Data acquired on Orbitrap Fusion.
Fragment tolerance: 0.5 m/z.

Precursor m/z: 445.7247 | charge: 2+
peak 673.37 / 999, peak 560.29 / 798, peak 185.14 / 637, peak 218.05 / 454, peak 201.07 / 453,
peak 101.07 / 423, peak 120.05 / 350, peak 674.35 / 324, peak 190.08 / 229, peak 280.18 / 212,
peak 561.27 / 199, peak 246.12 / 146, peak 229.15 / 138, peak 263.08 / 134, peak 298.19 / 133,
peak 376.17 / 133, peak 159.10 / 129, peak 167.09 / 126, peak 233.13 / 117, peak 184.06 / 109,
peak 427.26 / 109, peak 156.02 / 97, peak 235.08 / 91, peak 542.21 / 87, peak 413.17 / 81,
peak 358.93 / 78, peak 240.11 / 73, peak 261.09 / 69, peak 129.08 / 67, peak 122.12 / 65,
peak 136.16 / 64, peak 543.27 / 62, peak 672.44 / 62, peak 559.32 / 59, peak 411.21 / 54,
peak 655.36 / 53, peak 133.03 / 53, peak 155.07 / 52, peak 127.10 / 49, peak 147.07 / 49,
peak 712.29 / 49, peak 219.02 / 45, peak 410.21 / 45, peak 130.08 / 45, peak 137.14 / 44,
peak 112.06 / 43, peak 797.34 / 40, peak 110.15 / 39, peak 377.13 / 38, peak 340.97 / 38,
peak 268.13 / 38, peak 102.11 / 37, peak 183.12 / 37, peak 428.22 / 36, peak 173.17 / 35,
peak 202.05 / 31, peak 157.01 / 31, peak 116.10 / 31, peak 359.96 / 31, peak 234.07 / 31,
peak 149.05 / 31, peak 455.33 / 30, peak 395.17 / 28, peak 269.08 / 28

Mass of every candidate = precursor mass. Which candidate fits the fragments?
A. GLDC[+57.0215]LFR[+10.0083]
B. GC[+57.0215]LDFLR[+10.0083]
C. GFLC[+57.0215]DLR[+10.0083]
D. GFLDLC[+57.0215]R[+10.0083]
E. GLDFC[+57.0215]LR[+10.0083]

Option B.

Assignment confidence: confident, 98%
Peak assignments:
185.14,y1+
298.19,y2+
560.29,y4+
673.37,y5+
218.05,b2+
167.09,y1-H2O+
280.18,y2-H2O+
427.26,y3-H2O+
542.21,y4-H2O+
655.36,y5-H2O+
190.08,a2+
120.05,F immonium
561.27,y4+ iso1
674.35,y5+ iso1